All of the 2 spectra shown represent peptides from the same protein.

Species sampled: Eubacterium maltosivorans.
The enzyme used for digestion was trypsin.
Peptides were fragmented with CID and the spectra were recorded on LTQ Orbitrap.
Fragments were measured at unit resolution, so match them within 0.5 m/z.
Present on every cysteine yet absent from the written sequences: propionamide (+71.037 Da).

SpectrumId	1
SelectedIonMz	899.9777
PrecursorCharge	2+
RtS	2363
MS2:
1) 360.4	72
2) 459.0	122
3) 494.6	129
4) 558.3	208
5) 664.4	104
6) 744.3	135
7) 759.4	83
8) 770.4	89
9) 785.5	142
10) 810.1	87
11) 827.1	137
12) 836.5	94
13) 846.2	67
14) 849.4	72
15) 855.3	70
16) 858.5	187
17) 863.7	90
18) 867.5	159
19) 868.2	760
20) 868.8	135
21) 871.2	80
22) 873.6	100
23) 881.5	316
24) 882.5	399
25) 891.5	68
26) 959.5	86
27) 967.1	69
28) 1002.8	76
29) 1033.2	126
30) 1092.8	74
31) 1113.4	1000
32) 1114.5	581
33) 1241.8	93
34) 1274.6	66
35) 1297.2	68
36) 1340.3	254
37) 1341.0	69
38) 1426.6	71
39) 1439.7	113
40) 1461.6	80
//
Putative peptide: M(+15.99)IVVVKPGTPEEEVQK
ID confidence: 90%
Peak identities: 858.5 -> y7, 959.5 -> y8, 1113.4 -> y10, 1241.8 -> y11, 1439.7 -> y13, 770.4 -> y14(2+), 360.4 -> b3, 459.0 -> b4, 558.3 -> b5, 744.3 -> y6-NH3, 1114.5 -> y10+i

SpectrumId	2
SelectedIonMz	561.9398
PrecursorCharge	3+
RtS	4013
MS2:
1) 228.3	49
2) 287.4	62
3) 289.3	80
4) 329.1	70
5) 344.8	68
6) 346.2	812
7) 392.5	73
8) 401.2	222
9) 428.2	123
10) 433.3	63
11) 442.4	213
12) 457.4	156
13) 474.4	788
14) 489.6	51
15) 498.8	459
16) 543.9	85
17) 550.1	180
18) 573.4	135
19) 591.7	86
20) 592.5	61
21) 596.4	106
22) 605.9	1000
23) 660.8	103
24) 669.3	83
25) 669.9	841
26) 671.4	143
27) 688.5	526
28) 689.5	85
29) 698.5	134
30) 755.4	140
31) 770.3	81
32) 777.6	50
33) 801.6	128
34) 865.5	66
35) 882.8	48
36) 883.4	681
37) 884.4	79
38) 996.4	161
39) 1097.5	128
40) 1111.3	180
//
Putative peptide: AFHPDDSIIDVQGNR
ID confidence: 99%
Peak identities: 289.3 -> y2, 346.2 -> y3, 474.4 -> y4, 573.4 -> y5, 287.4 -> y5(2+), 688.5 -> y6, 344.8 -> y6(2+), 801.6 -> y7, 401.2 -> y7(2+), 770.3 -> b7, 883.4 -> b8, 442.4 -> b8(2+), 996.4 -> b9, 498.8 -> b9(2+), 1111.3 -> b10, 605.9 -> b11(2+), 669.9 -> b12(2+), 698.5 -> b13(2+), 755.4 -> b14(2+), 329.1 -> y3-NH3, 671.4 -> y6-NH3, 392.5 -> y7-H2O(2+), 865.5 -> b8-H2O, 433.3 -> b8-H2O(2+), 660.8 -> b12-H2O(2+), 457.4 -> y4-NH3 or y8(2+), 689.5 -> y6+i, 884.4 -> b8+i

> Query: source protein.
3-deoxy-7-phosphoheptulonate synthase (aroF, A0A4P9C9W5).

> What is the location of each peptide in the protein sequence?
MIVVVKPGTPEEEVQK (1-16), AFHPDDSIIDVQGNR (75-89).

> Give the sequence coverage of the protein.
Of 336 residues, they cover 31 (9%).